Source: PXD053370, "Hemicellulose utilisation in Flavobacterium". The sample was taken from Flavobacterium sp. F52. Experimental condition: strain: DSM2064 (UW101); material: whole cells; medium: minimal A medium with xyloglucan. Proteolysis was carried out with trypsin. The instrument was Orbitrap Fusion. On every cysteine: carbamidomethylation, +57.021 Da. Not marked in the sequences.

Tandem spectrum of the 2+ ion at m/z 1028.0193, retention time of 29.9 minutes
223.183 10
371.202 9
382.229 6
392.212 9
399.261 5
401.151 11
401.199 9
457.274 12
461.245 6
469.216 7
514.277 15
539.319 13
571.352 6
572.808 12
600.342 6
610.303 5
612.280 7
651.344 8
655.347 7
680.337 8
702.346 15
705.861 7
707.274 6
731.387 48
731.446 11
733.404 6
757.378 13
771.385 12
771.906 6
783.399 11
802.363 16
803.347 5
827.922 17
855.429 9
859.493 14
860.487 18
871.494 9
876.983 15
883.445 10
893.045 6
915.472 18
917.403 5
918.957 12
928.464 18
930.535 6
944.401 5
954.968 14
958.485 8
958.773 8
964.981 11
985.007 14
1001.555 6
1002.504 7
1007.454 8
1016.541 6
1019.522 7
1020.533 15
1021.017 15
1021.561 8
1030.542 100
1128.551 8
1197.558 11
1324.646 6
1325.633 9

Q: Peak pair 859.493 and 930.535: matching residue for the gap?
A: The interval measures 71.042 and matches alanine (A), residue mass 71.037.

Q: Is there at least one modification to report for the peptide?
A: No reportable modification.

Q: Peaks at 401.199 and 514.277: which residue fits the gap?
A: gap=113.078; residue=leucine or isoleucine (L/I); residue mass=113.084

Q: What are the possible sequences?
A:
  SLAELMHEDVAKPEITGSK, firm, 99%

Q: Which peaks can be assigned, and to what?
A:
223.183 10 ?
371.202 9 ?
382.229 6 ?
392.212 9 y4
399.261 5 ?
401.151 11 ?
401.199 9 b4
457.274 12 ?
461.245 6 ?
469.216 7 ?
514.277 15 b5
539.319 13 ?
571.352 6 ?
572.808 12 y11++
600.342 6 ?
610.303 5 ?
612.280 7 ?
651.344 8 ?
655.347 7 ?
680.337 8 ?
702.346 15 b13-H2O++
705.861 7 y13++
707.274 6 ?
731.387 48 y7
731.446 11 ?
733.404 6 ?
757.378 13 ?
771.385 12 y14++
771.906 6 ?
783.399 11 ?
802.363 16 ?
803.347 5 ?
827.922 17 y15++
855.429 9 ?
859.493 14 y8
860.487 18 ?
871.494 9 ?
876.983 15 ?
883.445 10 y16-H2O++
893.045 6 ?
915.472 18 ?
917.403 5 ?
918.957 12 y17-H2O++
928.464 18 ?
930.535 6 y9
944.401 5 ?
954.968 14 b18++
958.485 8 ?
958.773 8 ?
964.981 11 ?
985.007 14 ?
1001.555 6 ?
1002.504 7 ?
1007.454 8 ?
1016.541 6 ?
1019.522 7 precursor-NH3++
1020.533 15 ?
1021.017 15 ?
1021.561 8 ?
1030.542 100 ?
1128.551 8 ?
1197.558 11 ?
1324.646 6 b12
1325.633 9 ?

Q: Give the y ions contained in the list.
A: y4, y7, y8, y9, y11, y13, y14 and y15.